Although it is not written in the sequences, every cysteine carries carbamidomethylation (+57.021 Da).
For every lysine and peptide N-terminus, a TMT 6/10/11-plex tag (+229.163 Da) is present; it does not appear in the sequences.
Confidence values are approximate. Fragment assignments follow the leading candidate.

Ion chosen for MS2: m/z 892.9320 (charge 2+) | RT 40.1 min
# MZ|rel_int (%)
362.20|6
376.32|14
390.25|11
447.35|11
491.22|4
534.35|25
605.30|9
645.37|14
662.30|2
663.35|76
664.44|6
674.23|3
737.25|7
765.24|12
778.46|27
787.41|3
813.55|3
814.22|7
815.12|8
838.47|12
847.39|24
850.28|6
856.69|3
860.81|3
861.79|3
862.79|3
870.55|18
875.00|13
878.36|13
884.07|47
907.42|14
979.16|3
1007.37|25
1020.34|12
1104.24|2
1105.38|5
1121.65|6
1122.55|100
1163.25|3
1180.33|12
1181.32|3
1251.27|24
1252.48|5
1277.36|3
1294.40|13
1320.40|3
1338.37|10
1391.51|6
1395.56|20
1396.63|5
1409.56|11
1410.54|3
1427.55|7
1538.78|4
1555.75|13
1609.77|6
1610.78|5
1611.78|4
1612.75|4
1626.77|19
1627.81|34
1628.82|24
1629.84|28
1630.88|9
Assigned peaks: 376.32: y1; 447.35: y2; 534.35: y3; 663.35: y4; 778.46: y5; 907.42: y6; 1020.34: y7; 1180.33: y8; 1294.40: y9; 1395.56: y10; 390.25: b1; 491.22: b2; 605.30: b3; 765.24: b4; 878.36: b5; 1007.37: b6; 1122.55: b7; 1251.27: b8; 1338.37: b9; 1409.56: b10; 645.37: y4-H2O; 1105.38: b7-NH3; 1320.40: b9-H2O; 1391.51: b10-H2O; 362.20: a1; 737.25: a4; 850.28: a5; 884.07: parent-H2O(2+); 664.44: y4+i; 1181.32: y8+i; 1396.63: y10+i; 1410.54: b10+i
Best match: CTNCLEDESAK
Reliability: very high
Not ruled out: none
PTMs: only the fixed ones; Precursor mass error: +0.5 ppm; Bond coverage: 10 of 10; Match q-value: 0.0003

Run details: Sample organism: Homo sapiens. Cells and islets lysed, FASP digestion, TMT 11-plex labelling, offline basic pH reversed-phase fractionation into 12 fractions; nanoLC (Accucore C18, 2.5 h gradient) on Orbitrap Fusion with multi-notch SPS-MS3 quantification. Recorded for this sample: run type: fraction series; material: hiPSC-derived pancreatic endocrine cells and adult pancreatic islets (mixed in TMT pool); extract: basic pH reversed-phase peptide fraction. The digesting enzyme was trypsin. Spectra were acquired by CID fragmentation; the instrument was Orbitrap Fusion. Low-resolution MS/MS; allow 0.5 m/z on fragment masses.